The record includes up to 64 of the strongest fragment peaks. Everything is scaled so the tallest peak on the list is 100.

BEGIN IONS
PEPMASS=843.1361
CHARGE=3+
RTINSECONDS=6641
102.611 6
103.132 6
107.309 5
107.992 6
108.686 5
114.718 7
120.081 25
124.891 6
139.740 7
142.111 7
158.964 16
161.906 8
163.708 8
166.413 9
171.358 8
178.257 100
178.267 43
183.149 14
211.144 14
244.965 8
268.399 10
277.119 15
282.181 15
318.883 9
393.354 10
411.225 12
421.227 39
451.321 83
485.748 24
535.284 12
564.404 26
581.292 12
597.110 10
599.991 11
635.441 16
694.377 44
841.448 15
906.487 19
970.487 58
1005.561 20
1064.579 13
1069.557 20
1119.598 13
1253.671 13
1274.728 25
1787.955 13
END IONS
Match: [+304.2071]-EM[+15.9949]IFEVLAPLAENDAIK[+304.2071]
Assignment confidence: near certain, 99%
Modifications: a TMTpro tag on the N-terminus, oxidation on M2 and a TMTpro tag on K17
Precursor error: -1.4 ppm
Intensity explained: 52%
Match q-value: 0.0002
Precursor neutral mass: 2526.386 Da
Order taken from the database: E1-M2, L7-A8, P9-D14
Identified fragments: y1 +K[+304.2071] = 451.321, y2 +I = 564.404, y3 +A = 635.441, y9 = 1274.728, b2 +[+304.2071]-EM[+15.9949] = 581.292, b3 +I = 694.377, b4 +F = 841.448, b5 +E = 970.487, b6 +V = 1069.557, b8 +LA = 1253.671, b5-CH4SO = 906.487, b6-CH4SO = 1005.561, int PL-CO = 183.149, int PL = 211.144, int FE = 277.119, int LAP = 282.181, int PLAE = 411.225, F immonium = 120.081

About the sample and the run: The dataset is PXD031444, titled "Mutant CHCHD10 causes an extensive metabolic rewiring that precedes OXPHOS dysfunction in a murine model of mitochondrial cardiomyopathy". Organism of origin: Mus musculus. Protease: trypsin. How were the spectra acquired? On Orbitrap Fusion Lumos, using HCD.